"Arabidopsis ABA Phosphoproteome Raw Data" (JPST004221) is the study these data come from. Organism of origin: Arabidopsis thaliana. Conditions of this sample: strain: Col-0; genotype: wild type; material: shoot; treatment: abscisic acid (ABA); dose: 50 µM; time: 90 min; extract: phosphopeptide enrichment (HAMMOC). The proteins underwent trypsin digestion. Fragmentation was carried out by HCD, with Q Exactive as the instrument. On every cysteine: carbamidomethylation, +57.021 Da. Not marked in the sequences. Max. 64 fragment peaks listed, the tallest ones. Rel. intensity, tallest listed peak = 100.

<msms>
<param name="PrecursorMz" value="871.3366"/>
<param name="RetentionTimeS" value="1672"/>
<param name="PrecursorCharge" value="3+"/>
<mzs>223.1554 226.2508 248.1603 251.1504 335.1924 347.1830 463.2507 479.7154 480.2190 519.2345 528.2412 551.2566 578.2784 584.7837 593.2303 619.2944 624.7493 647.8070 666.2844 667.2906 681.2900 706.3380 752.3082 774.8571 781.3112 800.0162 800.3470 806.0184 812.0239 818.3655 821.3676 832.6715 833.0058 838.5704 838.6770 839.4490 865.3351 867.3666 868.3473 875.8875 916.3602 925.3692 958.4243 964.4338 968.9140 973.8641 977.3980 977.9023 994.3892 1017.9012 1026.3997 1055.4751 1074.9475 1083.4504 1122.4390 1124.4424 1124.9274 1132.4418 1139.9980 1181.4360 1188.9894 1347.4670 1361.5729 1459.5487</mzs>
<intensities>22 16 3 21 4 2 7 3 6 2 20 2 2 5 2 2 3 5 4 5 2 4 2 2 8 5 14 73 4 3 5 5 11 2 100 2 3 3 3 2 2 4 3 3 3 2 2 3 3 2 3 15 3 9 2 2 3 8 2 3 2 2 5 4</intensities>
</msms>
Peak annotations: y2 +TK = 248.16 | y3 +S = 335.19 | y4 +Q = 463.25 | y5 +D = 578.28 | y6 +Q = 706.34 | y7 +D = 821.37 | y8 +H = 958.42 | y8++ = 479.72 | y9 +P = 1055.48 | y9++ = 528.24 | y10++ +L = 584.78 | y17++ = 973.86 | y21++ = 1181.44 | b2 +HI = 251.15 | b4 +ND = 480.22 | b5 +A = 551.26 | b6 +D = 666.28 | b7 +D = 781.31 | b8 +S = 868.35 | b9 +G = 925.37 | y9-H2O++ = 519.23 | y11-H3PO4++ = 619.29 | y12-H3PO4++ = 647.81 | y13-NH3++ = 752.31 | y16-H3PO4++ = 867.37 | y19-H3PO4++ = 1017.90 | y21-H3PO4++ = 1132.44 | y22-H3PO4++ = 1188.99 | b3-H2O = 347.18 | b10-H3PO4 = 994.39 | b11-H3PO4 = 1122.44 | b14-H3PO4 = 1459.55 | b19-H3PO4++ = 1026.40 | a2 = 223.16 | precursor-H3PO4+++ = 838.68 | precursor-H2O+++ = 865.34 | PHDQD internal = 593.23
Best hit: HINDADDSGS(+79.97)QGS(+79.97)LPHDQDQSTK (0.95)
Modified residues: phosphorylation on S10 and phosphorylation on S13; Formula: C97H152N32O49P2; Calculated mass: 2610.9861 Da; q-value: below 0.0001; Measured neutral mass: 2610.988 Da